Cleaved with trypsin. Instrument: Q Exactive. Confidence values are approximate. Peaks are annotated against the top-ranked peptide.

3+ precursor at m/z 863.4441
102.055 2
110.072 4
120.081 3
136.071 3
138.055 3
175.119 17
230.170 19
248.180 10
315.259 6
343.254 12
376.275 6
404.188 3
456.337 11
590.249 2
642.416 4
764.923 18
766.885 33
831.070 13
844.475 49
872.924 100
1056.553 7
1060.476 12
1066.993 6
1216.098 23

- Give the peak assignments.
  175.119 is y1, 404.188 is y3, 590.249 is y5, 1060.476 is y9, 766.885 is y11++, 872.924 is y13++, 1066.993 is y16++, 343.254 is b1, 456.337 is b2, 642.416 is b3, 844.475 is b5, 1056.553 is b7, 764.923 is b9++, 315.259 is a1, 102.055 is imm. E, 230.170 is whole tag

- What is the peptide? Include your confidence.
  [+229.1629]-LLWSDPDK[+229.1629]DVQGWGENDR (firm)

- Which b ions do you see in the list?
  b1, b2, b3, b5, b7 and b9.

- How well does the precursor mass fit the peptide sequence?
  +1.2 ppm, based on a calculated m/z of 863.4430.

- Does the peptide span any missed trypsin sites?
  The missed-cleavage count is 1, with no cut after K8.

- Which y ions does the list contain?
  y1, y3, y5, y9, y11, y13 and y16.